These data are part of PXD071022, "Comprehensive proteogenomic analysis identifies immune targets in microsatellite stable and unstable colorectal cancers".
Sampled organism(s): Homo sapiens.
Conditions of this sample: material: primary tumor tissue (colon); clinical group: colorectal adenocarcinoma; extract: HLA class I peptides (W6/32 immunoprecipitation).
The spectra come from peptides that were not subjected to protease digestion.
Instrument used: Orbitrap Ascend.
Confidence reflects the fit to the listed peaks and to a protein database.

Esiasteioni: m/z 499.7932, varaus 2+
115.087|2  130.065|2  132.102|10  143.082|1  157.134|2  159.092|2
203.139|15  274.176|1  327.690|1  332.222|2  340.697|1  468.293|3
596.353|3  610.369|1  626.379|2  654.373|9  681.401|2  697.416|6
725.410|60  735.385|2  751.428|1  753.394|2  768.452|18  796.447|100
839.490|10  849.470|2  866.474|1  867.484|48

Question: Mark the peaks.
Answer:
115.087,internal-AA-CO
132.102,y1
143.082,internal-AA
159.092,immonium W
203.139,y2
274.176,y3
327.690,b5++
468.293,b4
626.379,a5
654.373,b5
697.416,a6
725.410,b6
768.452,a7
796.447,b7
839.490,a8
849.470,b8-H2O
867.484,b8

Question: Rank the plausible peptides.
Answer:
- RPTLWAAAL, 99%

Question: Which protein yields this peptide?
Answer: Insulin-like growth factor-binding protein 3 (IGFBP3, P17936), residues 5 to 13.

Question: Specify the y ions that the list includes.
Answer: y1, y2 and y3.

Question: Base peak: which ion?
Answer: The signal at m/z 796.447 is annotated b7: the first 7 residues (RPTLWAA), charge 1+.

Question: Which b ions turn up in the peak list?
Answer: b4, b5, b6, b7 and b8.